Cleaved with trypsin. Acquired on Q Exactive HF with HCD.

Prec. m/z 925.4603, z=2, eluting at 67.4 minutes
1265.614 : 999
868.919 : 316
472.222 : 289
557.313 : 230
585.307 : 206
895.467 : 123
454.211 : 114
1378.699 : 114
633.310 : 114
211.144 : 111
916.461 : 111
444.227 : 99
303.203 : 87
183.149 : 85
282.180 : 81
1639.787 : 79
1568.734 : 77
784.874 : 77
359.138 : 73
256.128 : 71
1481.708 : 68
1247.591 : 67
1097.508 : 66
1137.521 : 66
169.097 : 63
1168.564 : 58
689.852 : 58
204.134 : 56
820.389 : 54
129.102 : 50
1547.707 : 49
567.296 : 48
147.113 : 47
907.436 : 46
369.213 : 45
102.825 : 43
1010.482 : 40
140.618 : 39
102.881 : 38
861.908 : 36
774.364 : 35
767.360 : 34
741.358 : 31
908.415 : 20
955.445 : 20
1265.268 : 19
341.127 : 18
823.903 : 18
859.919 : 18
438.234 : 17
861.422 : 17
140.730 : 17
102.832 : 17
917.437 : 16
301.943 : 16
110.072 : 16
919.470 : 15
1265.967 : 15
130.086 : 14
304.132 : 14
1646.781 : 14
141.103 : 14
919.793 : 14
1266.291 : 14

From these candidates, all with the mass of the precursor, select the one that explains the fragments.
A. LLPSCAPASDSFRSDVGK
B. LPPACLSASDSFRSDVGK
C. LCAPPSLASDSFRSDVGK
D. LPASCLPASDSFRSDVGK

D
Tally of matched b and y ions: 16 for A, 16 for B, 13 for C and 27 for D.

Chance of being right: 99%
Fragment ions: 147.113 (y1); 204.134 (y2); 303.203 (y3); 895.467 (y8); 1010.482 (y9); 1168.564 (y11); 1265.614 (y12); 633.310 (y12^2); 1378.699 (y13); 689.852 (y13^2); 1481.708 (y14); 741.358 (y14^2); 1568.734 (y15); 784.874 (y15^2); 1639.787 (y16); 820.389 (y16^2); 868.919 (y17^2); 211.144 (b2); 282.180 (b3); 369.213 (b4); 472.222 (b5); 585.307 (b6); 955.445 (b10); 1547.707 (b15); 774.364 (b15^2); 1646.781 (b16); 823.903 (b16^2); 129.102 (y1-H2O); 130.086 (y1-NH3); 1247.591 (y12-H2O); 859.919 (y17-H2O^2); 454.211 (b5-H2O); 567.296 (b6-H2O); 183.149 (a2); 444.227 (a5); 557.313 (a6); 916.461 (p-H2O^2); 141.103 (internal PA-CO); 169.097 (internal PA); 256.128 (internal PAS); 304.132 (internal SCL); 359.138 (internal PASC)